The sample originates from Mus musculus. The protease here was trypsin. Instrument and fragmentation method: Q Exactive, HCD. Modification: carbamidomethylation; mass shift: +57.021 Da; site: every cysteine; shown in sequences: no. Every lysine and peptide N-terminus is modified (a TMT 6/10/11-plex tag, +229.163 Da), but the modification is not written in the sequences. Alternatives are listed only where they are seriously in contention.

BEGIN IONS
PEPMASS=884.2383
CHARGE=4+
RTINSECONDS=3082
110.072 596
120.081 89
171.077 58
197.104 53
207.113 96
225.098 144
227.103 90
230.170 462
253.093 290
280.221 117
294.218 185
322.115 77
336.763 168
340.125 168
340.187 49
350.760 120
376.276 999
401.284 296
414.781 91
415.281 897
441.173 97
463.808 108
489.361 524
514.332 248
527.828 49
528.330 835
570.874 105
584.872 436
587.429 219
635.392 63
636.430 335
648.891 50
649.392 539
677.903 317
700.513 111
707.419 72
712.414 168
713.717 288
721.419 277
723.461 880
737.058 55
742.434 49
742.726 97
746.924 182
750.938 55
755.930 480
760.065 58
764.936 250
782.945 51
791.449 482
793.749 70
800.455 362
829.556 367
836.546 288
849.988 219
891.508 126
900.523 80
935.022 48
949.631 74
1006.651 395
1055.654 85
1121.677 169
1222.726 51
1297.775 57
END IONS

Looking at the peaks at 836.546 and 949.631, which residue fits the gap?
The interval measures 113.085 and matches leucine or isoleucine (L/I), residue mass 113.084.

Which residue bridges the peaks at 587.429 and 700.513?
The difference is 113.084, which corresponds to leucine or isoleucine (L/I), residue mass 113.084.

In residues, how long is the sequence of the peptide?
Number of residues: 27.

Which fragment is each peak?
376.276,y_1
415.281,b_3++
723.461,y_4
528.330,b_5++
110.072,Imm-H
649.392,b_7++
489.361,y_2
791.449,b_11-H2O++
230.170,intact tag
584.872,b_6++
1006.651,y_7
829.556,b_3
800.455,b_11++
636.430,y_3
677.903,b_8++
253.093,int. HD
713.717,b_16+++
836.546,y_5
721.419,b_9++
764.936,b_10++
849.988,b_12++
587.429,b_1
294.218,b_1++
712.414,b_9-H2O++
340.125,int. SHD
225.098,int. SH
891.508,b_13-H2O++
350.760,b_2++
700.513,b_2
463.808,b_4++
441.173,int. TSHD
742.726,b_17+++
227.103,int. EP
120.081,Imm-F
1055.654,b_5
322.115,int. SHD-H2O
949.631,y_6
1297.775,b_7
197.104,int. SH-CO
340.187,int. IEP
935.022,b_14-H2O++

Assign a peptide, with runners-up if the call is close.
KIEPELEGSSAVTSHDSSTNGLISFIK (confidence 0.99)

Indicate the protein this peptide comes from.
Glucose-6-phosphate isomerase (Gpi, P06745), residues 524 to 550.

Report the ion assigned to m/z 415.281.
At m/z 415.281: b_3++, corresponding to the first 3 residues (KIE), charge 2+.

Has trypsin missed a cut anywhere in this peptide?
The sequence shows 1: after K1.

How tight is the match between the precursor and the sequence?
The calculated m/z equals 884.2381; accordingly, the error equals +0.2 ppm.